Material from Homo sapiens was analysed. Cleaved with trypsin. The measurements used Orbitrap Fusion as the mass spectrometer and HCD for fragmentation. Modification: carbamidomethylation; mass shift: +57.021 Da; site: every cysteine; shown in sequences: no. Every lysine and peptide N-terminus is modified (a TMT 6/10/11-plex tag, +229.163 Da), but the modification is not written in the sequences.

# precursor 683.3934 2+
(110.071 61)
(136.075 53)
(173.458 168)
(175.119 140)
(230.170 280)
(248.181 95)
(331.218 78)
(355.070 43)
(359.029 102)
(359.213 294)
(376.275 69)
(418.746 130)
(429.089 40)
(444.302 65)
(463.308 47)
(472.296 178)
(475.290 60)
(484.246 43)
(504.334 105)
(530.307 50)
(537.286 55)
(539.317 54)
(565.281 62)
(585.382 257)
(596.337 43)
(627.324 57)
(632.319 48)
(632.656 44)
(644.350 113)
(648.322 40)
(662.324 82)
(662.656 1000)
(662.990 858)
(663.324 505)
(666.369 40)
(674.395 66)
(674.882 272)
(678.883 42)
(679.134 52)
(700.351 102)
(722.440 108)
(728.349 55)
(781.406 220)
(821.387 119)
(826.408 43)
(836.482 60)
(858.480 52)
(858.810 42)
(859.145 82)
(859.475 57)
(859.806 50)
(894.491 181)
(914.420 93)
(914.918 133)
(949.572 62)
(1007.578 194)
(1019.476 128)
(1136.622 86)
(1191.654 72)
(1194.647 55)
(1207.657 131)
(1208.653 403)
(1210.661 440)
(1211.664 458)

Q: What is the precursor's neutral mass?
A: 1364.772 Da, obtained as 2 × (m/z − 1.00728).

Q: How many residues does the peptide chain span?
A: 9 residues long.

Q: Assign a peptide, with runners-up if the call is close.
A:
1) EILHNLQNR - 99%

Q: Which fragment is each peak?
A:
ion	m/z
imm H	110.07
y1	175.12
tag ion	230.17
a1	331.22
b1	359.21
b5²⁺	418.75
a2	444.30
b2	472.30
b6²⁺	475.29
y4	530.31
b7²⁺	539.32
b3	585.38
b8²⁺	596.34
y5-NH3	627.32
y5	644.35
parent-H2O²⁺	674.40
parent-NH3²⁺	674.88
b4	722.44
y6	781.41
b5	836.48
y7	894.49
b6	949.57
y8	1007.58
Probably co-isolated: DGYYM(+15.99)RPCVLTNCR, charge 3, m/z 683.99; its peaks: b3 565.28, y5 663.32, b4 728.35, y8 1019.48